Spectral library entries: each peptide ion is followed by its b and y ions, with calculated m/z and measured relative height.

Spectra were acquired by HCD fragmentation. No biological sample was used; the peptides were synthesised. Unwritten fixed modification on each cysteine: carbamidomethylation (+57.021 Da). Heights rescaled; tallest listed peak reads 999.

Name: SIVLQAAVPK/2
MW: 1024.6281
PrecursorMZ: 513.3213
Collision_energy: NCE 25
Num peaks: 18
147.113 52 y1
201.123 777 b2
244.166 531 y2
300.192 393 b3
307.187 16 y6(2+)
343.234 115 y3
363.729 44 y7(2+)
413.263 243 y8(2+)
414.271 67 y4
469.805 9 y9(2+)
485.308 167 y5
541.334 26 b5
612.372 21 b6
613.367 531 y6
683.409 51 b7
726.451 704 y7
782.477 46 b8
825.519 999 y8

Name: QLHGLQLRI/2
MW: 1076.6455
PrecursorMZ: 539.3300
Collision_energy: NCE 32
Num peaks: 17
132.102 17 y1
242.150 43 b2
288.203 37 y2
379.209 104 b3
401.287 49 y3
418.759 999 y7(2+)
436.230 29 b4
473.783 223 b8(2+)
475.301 67 y8(2+)
529.346 153 y4
549.314 26 b5
642.430 146 y5
677.373 11 b6
699.451 900 y6
790.457 8 b7
836.510 701 y7
949.594 22 y8

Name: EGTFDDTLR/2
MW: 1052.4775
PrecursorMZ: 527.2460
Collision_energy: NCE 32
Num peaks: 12
175.119 140 y1
187.071 64 b2
288.119 42 b3
288.203 86 y2
383.690 61 y6(2+)
389.251 240 y3
434.214 14 y7(2+)
504.278 445 y4
619.305 999 y5
766.373 404 y6
867.421 89 y7
924.442 67 y8

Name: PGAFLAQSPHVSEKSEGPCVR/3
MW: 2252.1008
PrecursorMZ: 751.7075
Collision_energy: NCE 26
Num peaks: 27
155.081 134 b2
175.119 68 y1
226.119 259 b3
373.187 272 b4
466.735 44 y8(2+)
486.271 112 b5
503.759 98 b10(2+)
531.256 59 y9(2+)
531.271 59 y4
553.293 51 b11(2+)
557.308 75 b6
574.772 73 y10(2+)
588.292 65 y5
624.306 67 y11(2+)
685.367 50 b7
692.836 63 y12(2+)
741.362 269 y13(2+)
784.878 228 y14(2+)
804.367 101 y7
848.907 242 y15(2+)
884.426 999 y16(2+)
932.462 111 y8
940.968 540 y17(2+)
1014.502 331 y18(2+)
1050.021 148 y19(2+)
1078.531 287 y20(2+)
1148.536 144 y10

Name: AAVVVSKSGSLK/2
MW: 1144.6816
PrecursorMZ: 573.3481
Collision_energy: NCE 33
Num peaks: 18
143.081 168 b2
147.113 134 y1
242.150 724 b3
260.197 25 y2
341.218 300 b4
353.708 29 y7(2+)
403.243 112 y8(2+)
404.250 49 y4
440.287 37 b5
452.777 261 y9(2+)
491.282 169 y5
502.311 215 y10(2+)
537.830 81 y11(2+)
619.377 128 y6
706.409 722 y7
805.478 999 y8
904.546 656 y9
1003.615 132 y10